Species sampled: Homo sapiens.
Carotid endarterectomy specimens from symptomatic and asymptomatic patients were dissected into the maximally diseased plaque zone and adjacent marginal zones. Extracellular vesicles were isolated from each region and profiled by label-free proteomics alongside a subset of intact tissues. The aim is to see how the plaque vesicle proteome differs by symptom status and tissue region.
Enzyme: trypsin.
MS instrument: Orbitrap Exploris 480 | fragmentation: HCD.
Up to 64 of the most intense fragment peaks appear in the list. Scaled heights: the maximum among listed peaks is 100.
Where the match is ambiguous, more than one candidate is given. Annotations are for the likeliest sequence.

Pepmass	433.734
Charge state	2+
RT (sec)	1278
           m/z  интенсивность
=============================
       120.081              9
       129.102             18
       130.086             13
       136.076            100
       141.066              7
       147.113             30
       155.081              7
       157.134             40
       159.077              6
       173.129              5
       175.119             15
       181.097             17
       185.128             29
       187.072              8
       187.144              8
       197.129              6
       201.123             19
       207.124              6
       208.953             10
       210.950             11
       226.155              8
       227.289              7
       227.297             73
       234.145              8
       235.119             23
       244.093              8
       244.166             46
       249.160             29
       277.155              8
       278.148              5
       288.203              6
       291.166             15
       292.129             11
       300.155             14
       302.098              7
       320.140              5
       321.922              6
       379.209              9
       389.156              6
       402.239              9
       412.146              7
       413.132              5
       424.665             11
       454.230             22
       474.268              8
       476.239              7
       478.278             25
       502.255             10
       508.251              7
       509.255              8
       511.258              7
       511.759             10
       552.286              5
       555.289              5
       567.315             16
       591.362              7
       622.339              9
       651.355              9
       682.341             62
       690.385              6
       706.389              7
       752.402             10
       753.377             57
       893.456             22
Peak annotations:
147.113: y1
234.145: y2
291.166: y3
454.230: y4
567.315: y5
682.341: y6
753.377: y7
185.128: b2
300.155: b3
129.102: y1-H2O
130.086: y1-NH3
157.134: a2
159.077: internal-AD-CO
187.072: internal-AD
249.160: internal-LY-CO
277.155: internal-LY
136.076: imm(Y)
Putative peptide: LADLYGSK - 99%
Formula: C39H63N9O13
Monoisotopic mass: 865.4545 Da
Share of listed intensity explained: 47%
Bonds covered: 7 of 7
From protein: Cadherin-11 (CDH11, P55287)
Location: 782-789
Measured neutral mass: 865.453 Da